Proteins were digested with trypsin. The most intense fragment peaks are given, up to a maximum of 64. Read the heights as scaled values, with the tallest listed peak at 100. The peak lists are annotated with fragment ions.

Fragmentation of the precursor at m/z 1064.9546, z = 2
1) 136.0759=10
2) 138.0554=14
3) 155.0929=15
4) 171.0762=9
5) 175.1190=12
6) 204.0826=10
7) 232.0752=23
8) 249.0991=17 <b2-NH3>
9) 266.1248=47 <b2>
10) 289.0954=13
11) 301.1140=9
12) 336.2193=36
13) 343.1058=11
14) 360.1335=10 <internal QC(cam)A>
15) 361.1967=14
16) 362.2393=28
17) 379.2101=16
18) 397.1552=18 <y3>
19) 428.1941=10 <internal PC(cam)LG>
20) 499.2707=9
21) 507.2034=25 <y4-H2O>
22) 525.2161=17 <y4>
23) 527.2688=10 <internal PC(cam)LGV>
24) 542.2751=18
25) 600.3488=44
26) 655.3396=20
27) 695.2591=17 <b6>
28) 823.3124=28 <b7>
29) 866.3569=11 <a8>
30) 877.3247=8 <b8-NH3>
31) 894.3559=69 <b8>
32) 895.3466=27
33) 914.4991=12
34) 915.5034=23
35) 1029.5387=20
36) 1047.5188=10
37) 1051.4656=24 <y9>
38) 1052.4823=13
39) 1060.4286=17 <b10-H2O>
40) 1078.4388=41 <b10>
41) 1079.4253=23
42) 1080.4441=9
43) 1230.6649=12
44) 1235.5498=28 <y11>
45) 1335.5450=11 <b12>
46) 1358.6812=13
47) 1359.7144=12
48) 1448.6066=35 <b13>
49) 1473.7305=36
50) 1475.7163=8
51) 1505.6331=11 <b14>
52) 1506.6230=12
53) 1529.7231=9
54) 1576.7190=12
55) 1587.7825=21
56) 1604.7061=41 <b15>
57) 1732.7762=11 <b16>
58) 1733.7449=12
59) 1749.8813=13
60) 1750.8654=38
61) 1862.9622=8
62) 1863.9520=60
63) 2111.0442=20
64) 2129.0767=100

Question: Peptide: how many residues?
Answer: Its length is 19 residues.

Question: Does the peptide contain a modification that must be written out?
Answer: Yes, the following: carbamidomethylation on C5, carbamidomethylation on C12 and carbamidomethylation on C17.

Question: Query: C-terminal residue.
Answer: F, that is, phenylalanine.

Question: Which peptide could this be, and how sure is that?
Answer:
* HQGPC(cam)DQAPSPC(cam)LGVQC(cam)AF - firm

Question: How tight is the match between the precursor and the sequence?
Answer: Referenced to the computed m/z of 1064.9535, the error is +1.0 ppm.